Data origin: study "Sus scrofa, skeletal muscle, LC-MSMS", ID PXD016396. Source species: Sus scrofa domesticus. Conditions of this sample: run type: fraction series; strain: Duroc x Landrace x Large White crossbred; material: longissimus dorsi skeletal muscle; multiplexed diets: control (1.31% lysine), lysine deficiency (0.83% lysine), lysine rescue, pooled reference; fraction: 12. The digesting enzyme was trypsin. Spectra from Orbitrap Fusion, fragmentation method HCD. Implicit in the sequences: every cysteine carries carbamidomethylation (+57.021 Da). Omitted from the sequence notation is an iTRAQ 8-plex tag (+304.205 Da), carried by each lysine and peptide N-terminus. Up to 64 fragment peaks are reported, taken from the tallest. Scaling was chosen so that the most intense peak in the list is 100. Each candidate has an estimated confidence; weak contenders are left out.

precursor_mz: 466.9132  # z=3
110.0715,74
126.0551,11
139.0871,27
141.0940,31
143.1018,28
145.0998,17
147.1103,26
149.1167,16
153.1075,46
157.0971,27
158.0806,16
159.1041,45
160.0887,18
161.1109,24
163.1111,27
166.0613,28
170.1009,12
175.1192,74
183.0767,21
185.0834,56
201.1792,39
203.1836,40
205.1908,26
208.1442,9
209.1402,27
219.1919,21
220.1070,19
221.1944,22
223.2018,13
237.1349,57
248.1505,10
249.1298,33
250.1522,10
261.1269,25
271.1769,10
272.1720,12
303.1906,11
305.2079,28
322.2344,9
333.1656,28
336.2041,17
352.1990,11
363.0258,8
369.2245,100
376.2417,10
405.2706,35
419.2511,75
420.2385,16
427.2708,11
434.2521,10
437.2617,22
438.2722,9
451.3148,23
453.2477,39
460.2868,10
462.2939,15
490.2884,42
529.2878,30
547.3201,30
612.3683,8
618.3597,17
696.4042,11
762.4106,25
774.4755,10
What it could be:
1. NAM[+15.9949]GSASATIR (prob. 99%)
Modified residues: oxidation on M3; Error: -4.4 ppm; Share of listed intensity explained: 18%; Backbone bonds with an ion: 7 of 10; Stretches of unproven order: G4-S5, A8-I10
Fragment ions:
110.0715,74 [none]
126.0551,11 [none]
139.0871,27 [none]
141.0940,31 [none]
143.1018,28 [none]
145.0998,17 [none]
147.1103,26 [none]
149.1167,16 [none]
153.1075,46 [none]
157.0971,27 [none]
158.0806,16 [none]
159.1041,45 [none]
160.0887,18 [none]
161.1109,24 [none]
163.1111,27 [none]
166.0613,28 [none]
170.1009,12 [none]
175.1192,74 [y1]
183.0767,21 [none]
185.0834,56 [none]
201.1792,39 [none]
203.1836,40 [none]
205.1908,26 [none]
208.1442,9 [none]
209.1402,27 [none]
219.1919,21 [none]
220.1070,19 [none]
221.1944,22 [none]
223.2018,13 [none]
237.1349,57 [none]
248.1505,10 [none]
249.1298,33 [none]
250.1522,10 [none]
261.1269,25 [none]
271.1769,10 [y2-17]
272.1720,12 [none]
303.1906,11 [none]
305.2079,28 [none]
322.2344,9 [none]
333.1656,28 [none]
336.2041,17 [none]
352.1990,11 [none]
363.0258,8 [none]
369.2245,100 [none]
376.2417,10 [none]
405.2706,35 [none]
419.2511,75 [b1]
420.2385,16 [none]
427.2708,11 [none]
434.2521,10 [none]
437.2617,22 [none]
438.2722,9 [none]
451.3148,23 [none]
453.2477,39 [none]
460.2868,10 [y4]
462.2939,15 [a2]
490.2884,42 [b2]
529.2878,30 [none]
547.3201,30 [y5]
612.3683,8 [none]
618.3597,17 [y6]
696.4042,11 [none]
762.4106,25 [y8]
774.4755,10 [none]